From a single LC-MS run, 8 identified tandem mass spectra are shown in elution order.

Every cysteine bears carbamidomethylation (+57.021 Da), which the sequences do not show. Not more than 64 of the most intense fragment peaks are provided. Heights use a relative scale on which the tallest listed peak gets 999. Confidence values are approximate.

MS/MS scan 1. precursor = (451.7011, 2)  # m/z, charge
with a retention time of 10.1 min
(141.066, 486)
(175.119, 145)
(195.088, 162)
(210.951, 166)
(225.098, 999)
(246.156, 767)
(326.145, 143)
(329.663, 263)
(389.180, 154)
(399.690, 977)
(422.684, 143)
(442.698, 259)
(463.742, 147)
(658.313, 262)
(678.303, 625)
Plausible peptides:
* SHTSEDAR	0.99
Elemental formula: C34H55N13O16
Theoretical neutral mass: 901.3890 Da
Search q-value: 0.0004
Order taken from the database: S1-H2, S4-D6
Peak identities: 225.098 [b2], 246.156 [y2], 678.303 [y6], 442.698 [prec-H2O++], 175.119 [y1], 326.145 [b3]

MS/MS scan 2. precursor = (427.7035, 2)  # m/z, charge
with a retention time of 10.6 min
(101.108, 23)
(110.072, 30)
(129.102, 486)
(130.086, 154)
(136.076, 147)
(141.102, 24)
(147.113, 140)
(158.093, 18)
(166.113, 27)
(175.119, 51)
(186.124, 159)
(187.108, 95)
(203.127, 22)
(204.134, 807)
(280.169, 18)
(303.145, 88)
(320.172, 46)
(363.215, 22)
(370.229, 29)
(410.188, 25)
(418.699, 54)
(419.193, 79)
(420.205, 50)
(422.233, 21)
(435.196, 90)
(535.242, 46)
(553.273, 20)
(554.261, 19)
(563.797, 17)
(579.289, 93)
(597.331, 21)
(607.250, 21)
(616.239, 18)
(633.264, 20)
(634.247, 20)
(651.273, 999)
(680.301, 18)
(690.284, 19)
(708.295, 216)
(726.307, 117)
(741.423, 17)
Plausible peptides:
* YRDTDGK	0.98
Elemental formula: C35H55N11O14
Theoretical neutral mass: 853.3930 Da
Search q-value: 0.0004
Order taken from the database: Y1-R2, T4-D5
Peak identities: 651.273 [b5], 204.134 [y2], 129.102 [y1-H2O], 708.295 [b6], 186.124 [y2-H2O], 130.086 [y1-NH3], 136.076 [imm. Y], 147.113 [y1], 187.108 [y2-NH3], 435.196 [b3], 303.145 [b2-NH3], 419.193 [prec-NH3++], 418.699 [prec-H2O++], 420.205 [y4], 320.172 [b2], 101.108 [imm. K], 633.264 [b5-H2O], 634.247 [b5-NH3], 690.284 [b6-H2O], 680.301 [a6]

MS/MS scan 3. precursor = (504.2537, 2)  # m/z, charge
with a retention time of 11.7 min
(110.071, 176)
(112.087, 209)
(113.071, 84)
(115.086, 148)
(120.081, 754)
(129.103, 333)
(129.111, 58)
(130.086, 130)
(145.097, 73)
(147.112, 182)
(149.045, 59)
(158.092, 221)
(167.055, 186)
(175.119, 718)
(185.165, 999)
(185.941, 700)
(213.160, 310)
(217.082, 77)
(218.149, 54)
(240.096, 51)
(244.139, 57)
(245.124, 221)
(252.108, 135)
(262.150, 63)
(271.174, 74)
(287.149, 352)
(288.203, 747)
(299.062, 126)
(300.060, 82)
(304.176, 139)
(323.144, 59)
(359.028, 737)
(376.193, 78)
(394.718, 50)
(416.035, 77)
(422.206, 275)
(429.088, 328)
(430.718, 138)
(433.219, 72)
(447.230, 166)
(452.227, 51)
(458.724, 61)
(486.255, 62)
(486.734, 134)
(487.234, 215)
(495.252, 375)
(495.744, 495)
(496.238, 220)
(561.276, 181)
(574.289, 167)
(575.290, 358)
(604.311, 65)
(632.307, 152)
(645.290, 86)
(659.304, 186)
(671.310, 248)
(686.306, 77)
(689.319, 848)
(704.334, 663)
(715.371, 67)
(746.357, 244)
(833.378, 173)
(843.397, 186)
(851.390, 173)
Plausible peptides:
* FREQANSR	0.99
Elemental formula: C41H66N16O14
Theoretical neutral mass: 1006.4944 Da
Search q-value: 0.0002
Order taken from the database: none
Peak identities: 120.081 [imm. F], 175.119 [y1], 704.334 [y6], 495.744 [prec-NH3++], 495.252 [prec-H2O++], 575.290 [y5], 287.149 [b2-NH3], 422.206 [y7-NH3++], 746.357 [b6], 158.092 [y1-NH3], 245.124 [y2-NH3], 112.087 [imm. R-NH3], 843.397 [y7-NH3], 561.276 [b4], 833.378 [b7], 447.230 [y4], 632.307 [b5], 304.176 [b2], 430.718 [y7++], 376.193 [y3], 433.219 [b3], 262.150 [y2], 244.139 [y2-H2O]

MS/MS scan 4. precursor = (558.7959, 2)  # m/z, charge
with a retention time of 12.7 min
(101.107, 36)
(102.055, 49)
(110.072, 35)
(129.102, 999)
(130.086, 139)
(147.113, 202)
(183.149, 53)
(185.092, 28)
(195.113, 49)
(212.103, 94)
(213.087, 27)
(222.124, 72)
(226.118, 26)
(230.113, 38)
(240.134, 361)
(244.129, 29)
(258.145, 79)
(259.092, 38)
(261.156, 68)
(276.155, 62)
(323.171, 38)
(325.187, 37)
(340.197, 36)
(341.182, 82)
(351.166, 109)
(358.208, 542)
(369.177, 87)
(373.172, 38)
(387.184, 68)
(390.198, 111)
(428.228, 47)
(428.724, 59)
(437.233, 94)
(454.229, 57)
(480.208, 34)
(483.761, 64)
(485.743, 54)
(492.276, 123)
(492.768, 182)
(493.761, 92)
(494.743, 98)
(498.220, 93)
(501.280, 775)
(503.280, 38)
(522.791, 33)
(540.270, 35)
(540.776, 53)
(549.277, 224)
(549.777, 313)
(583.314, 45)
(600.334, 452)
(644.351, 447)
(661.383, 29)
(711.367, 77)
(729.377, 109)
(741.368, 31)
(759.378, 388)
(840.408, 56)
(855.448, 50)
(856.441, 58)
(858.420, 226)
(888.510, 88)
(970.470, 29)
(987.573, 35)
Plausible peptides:
* DPFRKDPNK	0.99
Elemental formula: C49H77N15O15
Theoretical neutral mass: 1115.5724 Da
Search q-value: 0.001
Order taken from the database: F3-K5
Peak identities: 129.102 [y1-H2O], 501.280 [y8++], 358.208 [y3], 644.351 [b5], 759.378 [b6], 147.113 [y1], 492.768 [y8-NH3++], 130.086 [y1-NH3], 492.276 [y8-H2O++], 212.103 [int PN], 341.182 [y3-NH3], 261.156 [y2], 485.743 [b8++], 583.314 [y5-H2O], 340.197 [y3-H2O], 101.107 [imm. K], 741.368 [b6-H2O], 244.129 [y2-NH3], 970.470 [b8], 185.092 [a2], 213.087 [b2]

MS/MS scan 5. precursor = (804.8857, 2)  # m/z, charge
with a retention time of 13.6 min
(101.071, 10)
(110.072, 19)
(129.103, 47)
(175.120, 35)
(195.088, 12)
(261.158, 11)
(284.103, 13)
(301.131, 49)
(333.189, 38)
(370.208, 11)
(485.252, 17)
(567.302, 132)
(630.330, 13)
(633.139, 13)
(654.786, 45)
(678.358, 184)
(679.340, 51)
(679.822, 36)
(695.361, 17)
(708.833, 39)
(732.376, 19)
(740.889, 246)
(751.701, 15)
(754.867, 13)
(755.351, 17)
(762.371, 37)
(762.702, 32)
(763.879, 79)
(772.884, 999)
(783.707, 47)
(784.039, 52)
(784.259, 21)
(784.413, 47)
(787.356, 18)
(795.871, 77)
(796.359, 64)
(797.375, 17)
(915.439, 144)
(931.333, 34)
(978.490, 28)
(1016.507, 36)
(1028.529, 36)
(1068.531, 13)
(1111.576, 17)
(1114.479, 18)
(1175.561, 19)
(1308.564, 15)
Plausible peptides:
* KGTM[Oxidation]M[Oxidation]IGYQPHGTR	0.99
Elemental formula: C67H109N21O21S2
Theoretical neutral mass: 1607.7548 Da
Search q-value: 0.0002
Order taken from the database: K1-M4, G7-Y8, P10-H11, G12-T13
Peak identities: 772.884 [prec-CH4SO++], 915.439 [y8], 567.302 [y5], 708.833 [b13-H2O++], 333.189 [y3], 1028.529 [y9], 175.120 [y1], 110.072 [imm. H], 1175.561 [y10], 695.361 [y6], 630.330 [b6-CH4SO], 370.208 [b4-CH4SO], 101.071 [imm. Q]

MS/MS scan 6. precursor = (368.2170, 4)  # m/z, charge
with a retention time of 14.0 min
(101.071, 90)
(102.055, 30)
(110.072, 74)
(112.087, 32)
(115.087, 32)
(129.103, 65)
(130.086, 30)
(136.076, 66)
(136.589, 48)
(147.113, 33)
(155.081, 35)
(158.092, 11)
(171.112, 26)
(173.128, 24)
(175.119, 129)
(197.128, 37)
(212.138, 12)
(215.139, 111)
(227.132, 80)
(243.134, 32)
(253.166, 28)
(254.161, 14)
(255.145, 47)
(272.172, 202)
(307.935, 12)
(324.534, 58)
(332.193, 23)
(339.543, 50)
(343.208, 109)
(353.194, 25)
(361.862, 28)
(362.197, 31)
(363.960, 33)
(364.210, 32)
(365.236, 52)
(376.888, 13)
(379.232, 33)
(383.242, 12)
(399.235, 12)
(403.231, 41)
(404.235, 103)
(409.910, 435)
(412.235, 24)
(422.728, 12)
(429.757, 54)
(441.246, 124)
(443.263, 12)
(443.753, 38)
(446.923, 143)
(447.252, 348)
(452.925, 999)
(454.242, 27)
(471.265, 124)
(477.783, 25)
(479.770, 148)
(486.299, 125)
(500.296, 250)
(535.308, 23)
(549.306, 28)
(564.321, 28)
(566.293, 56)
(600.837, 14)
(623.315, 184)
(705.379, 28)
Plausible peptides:
* LELRPRPHQAPR	0.99
Elemental formula: C64H108N24O16
Theoretical neutral mass: 1468.8375 Da
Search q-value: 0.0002
Order taken from the database: L3-R4, P5-R6, P7-H8
Peak identities: 452.925 [y11+++], 409.910 [y10+++], 500.296 [b8++], 272.172 [y2], 479.770 [y8++], 175.119 [y1], 471.265 [y4], 215.139 [a2], 343.208 [y3], 101.071 [imm. Q], 110.072 [imm. H], 136.589 [y2++], 255.145 [y2-NH3], 363.960 [prec-NH3++++], 112.087 [imm. R-NH3], 364.210 [prec-NH3++++ isotope], 243.134 [b2], 102.055 [imm. E], 564.321 [b9++], 705.379 [y6], 549.306 [y9-NH3++], 454.242 [y4-NH3], 353.194 [y6++], 254.161 [y2-H2O], 422.728 [y7-NH3++], 399.235 [int ELR], 383.242 [b6++], 158.092 [y1-NH3]

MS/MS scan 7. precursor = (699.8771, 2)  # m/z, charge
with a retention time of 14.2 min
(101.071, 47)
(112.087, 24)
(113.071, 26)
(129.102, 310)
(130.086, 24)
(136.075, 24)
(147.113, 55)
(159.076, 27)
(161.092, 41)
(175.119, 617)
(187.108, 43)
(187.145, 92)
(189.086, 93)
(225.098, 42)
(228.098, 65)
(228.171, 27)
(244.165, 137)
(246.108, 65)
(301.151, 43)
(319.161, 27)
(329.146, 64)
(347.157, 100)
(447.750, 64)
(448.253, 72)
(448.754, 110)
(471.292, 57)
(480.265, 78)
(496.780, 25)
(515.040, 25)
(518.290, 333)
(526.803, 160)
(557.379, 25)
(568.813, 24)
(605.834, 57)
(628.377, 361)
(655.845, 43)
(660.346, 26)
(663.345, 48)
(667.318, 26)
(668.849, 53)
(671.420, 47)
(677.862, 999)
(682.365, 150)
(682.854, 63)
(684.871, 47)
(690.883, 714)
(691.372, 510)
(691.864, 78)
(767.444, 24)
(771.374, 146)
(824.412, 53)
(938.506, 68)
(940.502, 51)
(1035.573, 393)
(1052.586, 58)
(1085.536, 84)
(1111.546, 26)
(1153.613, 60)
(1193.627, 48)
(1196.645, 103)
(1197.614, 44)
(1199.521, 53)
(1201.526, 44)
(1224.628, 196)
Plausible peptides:
* TSGTPGNRPGSVIR	0.90
Elemental formula: C57H99N21O20
Theoretical neutral mass: 1397.7375 Da
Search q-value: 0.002
Order taken from the database: T1-S2, P5-R8, P9-V12
Peak identities: 175.119 [y1], 1035.573 [y10-NH3], 628.377 [y6], 518.290 [y10-NH3++], 1224.628 [b13], 526.803 [y10++], 771.374 [b8], 347.157 [b4], 189.086 [b2], 938.506 [y9-NH3], 246.108 [b3], 228.098 [b3-H2O], 329.146 [b4-H2O], 1052.586 [y10], 605.834 [y12++], 1193.627 [y12-NH3], 187.108 [int SV], 161.092 [a2], 159.076 [int GT], 319.161 [a4], 1111.546 [b12], 767.444 [y7-NH3], 568.813 [y11-NH3++], 112.087 [imm. R-NH3]

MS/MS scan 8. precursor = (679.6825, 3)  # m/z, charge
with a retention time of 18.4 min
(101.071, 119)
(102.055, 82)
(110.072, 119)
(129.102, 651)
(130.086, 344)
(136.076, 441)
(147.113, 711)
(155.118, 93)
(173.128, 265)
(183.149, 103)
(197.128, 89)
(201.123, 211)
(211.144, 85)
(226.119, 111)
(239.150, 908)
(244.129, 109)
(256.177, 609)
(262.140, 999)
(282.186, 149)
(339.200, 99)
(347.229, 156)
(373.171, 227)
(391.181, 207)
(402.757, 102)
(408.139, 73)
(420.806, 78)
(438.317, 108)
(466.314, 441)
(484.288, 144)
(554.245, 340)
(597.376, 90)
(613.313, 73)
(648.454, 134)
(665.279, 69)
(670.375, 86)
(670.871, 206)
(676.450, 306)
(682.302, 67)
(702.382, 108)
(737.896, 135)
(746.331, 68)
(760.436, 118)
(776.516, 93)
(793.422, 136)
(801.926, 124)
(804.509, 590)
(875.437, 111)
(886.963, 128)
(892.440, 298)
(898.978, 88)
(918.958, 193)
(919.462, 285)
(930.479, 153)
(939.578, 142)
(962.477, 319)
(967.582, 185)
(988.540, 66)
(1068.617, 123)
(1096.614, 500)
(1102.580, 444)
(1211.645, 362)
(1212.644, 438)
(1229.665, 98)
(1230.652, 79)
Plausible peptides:
* LSSM[Oxidation]QAGTKEDLYLHSLK	0.99
Elemental formula: C88H145N23O30S
Theoretical neutral mass: 2036.0248 Da
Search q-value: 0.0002
Order taken from the database: G7-E10, D11-L12, S16-L17
Peak identities: 147.113 [y1], 129.102 [y1-H2O], 136.076 [imm. Y], 130.086 [y1-NH3], 962.477 [y17++], 919.462 [y16++ isotope], 173.128 [a2], 373.171 [int KED], 201.123 [b2], 918.958 [y16++], 347.229 [y3], 930.479 [y17-CH4SO++], 484.288 [y4], 793.422 [y14-NH3++], 737.896 [y13++], 886.963 [y16-CH4SO++], 801.926 [y14++], 101.071 [imm. Q], 110.072 [imm. H], 760.436 [y6], 875.437 [y15++], 702.382 [y12++], 597.376 [y5], 102.055 [imm. E], 988.540 [y8]

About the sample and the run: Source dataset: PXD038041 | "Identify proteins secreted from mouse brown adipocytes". Species: Mus musculus. Sample details: strain: immortalized brown preadipocytes; material: conditioned medium of differentiated brown adipocytes; medium: serum-free medium, 24 h; extract: 3-kDa concentrated secreted proteins, in-gel tryptic digest. Proteolysis: trypsin. The experiment used Q Exactive as its mass spectrometer.